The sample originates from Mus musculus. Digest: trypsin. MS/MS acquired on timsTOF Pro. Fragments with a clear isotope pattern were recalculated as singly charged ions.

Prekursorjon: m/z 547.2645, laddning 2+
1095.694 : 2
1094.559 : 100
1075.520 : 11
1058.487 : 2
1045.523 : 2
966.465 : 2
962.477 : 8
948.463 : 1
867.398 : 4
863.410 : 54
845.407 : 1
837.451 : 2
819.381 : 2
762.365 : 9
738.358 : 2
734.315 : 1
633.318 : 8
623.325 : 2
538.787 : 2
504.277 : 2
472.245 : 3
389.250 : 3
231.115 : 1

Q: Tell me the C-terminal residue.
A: R (arginine).

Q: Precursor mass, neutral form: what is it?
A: In daltons, 1092.514, from (m/z − 1.00728) × 2.

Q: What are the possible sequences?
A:
  MVTEEDK[+86.0368]R (prob. 90%)

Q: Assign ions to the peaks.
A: {"231.115": "b2", "389.250": "y2", "504.277": "y3", "633.318": "y4", "762.365": "y5", "845.407": "y6-H2O", "863.410": "y6", "962.477": "y7"}

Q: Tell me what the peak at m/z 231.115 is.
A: What appears at m/z 231.115 is b2, namely the first 2 residues (MV), charge 1+.

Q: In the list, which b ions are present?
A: b2.